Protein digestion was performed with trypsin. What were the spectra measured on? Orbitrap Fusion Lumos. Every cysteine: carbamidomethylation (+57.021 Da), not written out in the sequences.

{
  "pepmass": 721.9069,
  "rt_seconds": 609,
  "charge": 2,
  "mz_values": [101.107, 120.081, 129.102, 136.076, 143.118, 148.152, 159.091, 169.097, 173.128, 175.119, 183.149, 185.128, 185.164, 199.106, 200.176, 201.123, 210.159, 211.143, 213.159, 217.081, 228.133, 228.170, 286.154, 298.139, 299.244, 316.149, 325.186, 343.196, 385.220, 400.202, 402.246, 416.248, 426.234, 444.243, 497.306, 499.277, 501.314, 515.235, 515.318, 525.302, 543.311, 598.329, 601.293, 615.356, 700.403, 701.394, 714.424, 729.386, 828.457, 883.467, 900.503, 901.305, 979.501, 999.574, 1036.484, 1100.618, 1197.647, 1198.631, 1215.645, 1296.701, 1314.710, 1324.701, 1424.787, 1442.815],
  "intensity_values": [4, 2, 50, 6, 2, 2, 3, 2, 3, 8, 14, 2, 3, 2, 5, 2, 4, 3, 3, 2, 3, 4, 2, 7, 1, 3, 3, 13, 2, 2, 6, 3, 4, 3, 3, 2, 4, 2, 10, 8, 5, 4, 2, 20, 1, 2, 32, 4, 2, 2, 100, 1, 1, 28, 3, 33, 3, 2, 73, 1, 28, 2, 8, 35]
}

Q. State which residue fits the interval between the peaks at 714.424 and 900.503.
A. Observed difference: 186.079. Matching residue: tryptophan (W). Residue mass: 186.079.

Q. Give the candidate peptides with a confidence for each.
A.
  KVDTVWVNVGGLR - confident

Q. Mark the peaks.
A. a_1 (101.107) | Imm-W (159.091) | TV-CO internal (173.128) | y_1 (175.119) | a_2 (200.176) | TV internal (201.123) | b_2-H2O (210.159) | b_2-NH3 (211.143) | DT internal (217.081) | GGL internal (228.133) | b_2 (228.170) | VW internal (286.154) | VDT-H2O internal (298.139) | VDT internal (316.149) | b_3-H2O (325.186) | b_3 (343.196) | y_4-NH3 (385.220) | y_4 (402.246) | a_4 (416.248) | b_4-H2O (426.234) | b_4 (444.243) | y_5 (501.314) | a_5 (515.318) | b_5-H2O (525.302) | b_5 (543.311) | y_6-NH3 (598.329) | y_6 (615.356) | a_6 (701.394) | y_7 (714.424) | b_6 (729.386) | b_7 (828.457) | y_8-NH3 (883.467) | y_8 (900.503) | y_9 (999.574) | y_10 (1100.618) | y_11-H2O (1197.647) | y_11-NH3 (1198.631) | y_11 (1215.645) | y_12-H2O (1296.701) | y_12 (1314.710) | precursor (1442.815)

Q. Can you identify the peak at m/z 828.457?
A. At m/z 828.457: b_7, corresponding to the first 7 residues (KVDTVWV), charge 1+.

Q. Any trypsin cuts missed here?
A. The enzyme failed to cut after K1, giving a count of 1.